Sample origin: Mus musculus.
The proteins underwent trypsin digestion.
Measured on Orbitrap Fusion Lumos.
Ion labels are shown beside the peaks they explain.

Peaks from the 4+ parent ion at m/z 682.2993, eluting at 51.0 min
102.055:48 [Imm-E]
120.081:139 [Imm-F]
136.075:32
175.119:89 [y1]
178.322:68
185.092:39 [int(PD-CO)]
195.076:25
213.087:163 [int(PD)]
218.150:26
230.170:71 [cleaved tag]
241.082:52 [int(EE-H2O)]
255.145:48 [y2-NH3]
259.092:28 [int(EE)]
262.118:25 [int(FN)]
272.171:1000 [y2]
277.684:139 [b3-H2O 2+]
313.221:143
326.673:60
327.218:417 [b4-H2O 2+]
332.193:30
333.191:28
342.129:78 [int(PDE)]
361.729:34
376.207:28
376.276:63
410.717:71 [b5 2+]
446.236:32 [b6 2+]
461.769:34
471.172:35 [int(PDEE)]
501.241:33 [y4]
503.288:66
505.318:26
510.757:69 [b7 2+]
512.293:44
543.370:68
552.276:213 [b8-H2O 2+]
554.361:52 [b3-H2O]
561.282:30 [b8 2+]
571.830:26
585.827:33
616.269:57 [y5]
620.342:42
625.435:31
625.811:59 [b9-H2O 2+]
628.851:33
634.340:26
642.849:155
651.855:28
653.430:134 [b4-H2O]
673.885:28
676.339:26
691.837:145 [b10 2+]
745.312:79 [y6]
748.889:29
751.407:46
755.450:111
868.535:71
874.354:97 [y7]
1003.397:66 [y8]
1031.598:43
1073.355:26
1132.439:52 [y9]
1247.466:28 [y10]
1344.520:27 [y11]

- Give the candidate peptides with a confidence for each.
  [TMT6plex]-RVSVC[Methylthio]AETFNPDEEEEDNDPR
Assignment confidence: very high, 99%

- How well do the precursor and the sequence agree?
  Taking 682.3022 as the calculated m/z, the error equals -4.3 ppm.

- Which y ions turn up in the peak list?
  y1, y2, y4, y5, y6, y7, y8, y9, y10 and y11.

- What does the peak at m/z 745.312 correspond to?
  The signal at m/z 745.312 is annotated y6: the last 6 residues (EDNDPR), charge 1+.

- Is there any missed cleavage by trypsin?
  The enzyme failed to cut after R1, giving a count of 1.